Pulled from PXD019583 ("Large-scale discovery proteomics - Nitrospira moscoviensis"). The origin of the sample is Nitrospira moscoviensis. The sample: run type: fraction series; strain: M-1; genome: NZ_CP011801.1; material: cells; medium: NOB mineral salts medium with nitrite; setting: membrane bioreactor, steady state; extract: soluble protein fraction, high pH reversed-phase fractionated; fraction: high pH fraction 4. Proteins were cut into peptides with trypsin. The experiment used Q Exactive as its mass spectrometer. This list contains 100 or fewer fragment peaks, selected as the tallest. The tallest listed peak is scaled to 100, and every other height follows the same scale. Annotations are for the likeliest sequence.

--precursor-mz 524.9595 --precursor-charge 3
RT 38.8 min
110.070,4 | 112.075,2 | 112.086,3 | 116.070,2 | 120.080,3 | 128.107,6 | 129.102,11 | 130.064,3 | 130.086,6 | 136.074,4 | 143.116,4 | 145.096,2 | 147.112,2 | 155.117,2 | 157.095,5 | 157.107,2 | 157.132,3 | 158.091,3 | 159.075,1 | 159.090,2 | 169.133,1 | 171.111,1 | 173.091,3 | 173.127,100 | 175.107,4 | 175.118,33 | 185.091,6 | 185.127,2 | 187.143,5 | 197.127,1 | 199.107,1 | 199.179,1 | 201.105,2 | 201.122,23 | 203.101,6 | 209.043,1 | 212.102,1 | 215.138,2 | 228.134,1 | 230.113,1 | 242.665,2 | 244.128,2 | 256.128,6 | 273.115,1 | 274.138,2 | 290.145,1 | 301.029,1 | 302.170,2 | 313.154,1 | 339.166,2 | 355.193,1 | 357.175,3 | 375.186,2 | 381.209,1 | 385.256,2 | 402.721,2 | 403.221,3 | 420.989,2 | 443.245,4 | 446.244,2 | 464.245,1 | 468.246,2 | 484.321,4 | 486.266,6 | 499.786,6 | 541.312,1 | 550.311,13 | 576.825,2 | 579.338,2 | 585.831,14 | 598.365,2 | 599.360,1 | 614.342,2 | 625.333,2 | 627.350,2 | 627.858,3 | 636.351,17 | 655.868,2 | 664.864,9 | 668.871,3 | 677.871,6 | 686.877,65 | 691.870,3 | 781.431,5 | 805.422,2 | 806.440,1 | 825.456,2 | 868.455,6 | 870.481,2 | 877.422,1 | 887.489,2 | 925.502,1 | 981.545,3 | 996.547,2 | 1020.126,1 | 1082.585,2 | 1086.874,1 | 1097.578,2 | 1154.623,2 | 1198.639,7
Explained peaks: 112.086 is immonium R-17, 129.102 is int. GV-28, 145.096 is int. TA-28, 157.095 is int. GV, 157.107 is y1-18, 158.091 is y1-17, 169.133 is int. PV-28, 173.091 is int. TA, 173.127 is a2, 175.107 is int. TT-28, 175.118 is y1, 185.091 is int. TT-18, 187.143 is int. TL-28, 197.127 is int. PV, 201.122 is b2, 203.101 is int. TT, 215.138 is int. TL, 244.128 is int. SGV, 256.128 is int. TTA-18, 273.115 is y2-17, 274.138 is int. TTA, 290.145 is y2, 302.170 is b3, 375.186 is int. TTAT, 403.221 is b4, 443.245 is y8^2+, 486.266 is y4, 499.786 is y9^2+, 541.312 is y10-18^2+, 550.311 is y10^2+, 576.825 is y11-18^2+, 585.831 is y11^2+, 625.333 is y5-17, 627.350 is y12-18^2+, 636.351 is y12^2+, 677.871 is y13-18^2+, 686.877 is y13^2+, 781.431 is y7-17, 868.455 is y8-17, 981.545 is y9-17, 1082.585 is y10-17
Assignment: TVTTATLSGVRPVDR
Certainty: 99%
Monoisotopic mass: 1571.8631 Da
Intensity explained: 73%
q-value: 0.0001
Protein match: Lipoprotein (NITMOv2_3178, A0A0K2GG27)
Residues: 115-129
Organism: Nitrospira moscoviensis
Neutral mass: 1571.857 Da
Residues whose order the peaks leave open: T1-V2, S8-R11, P12-V13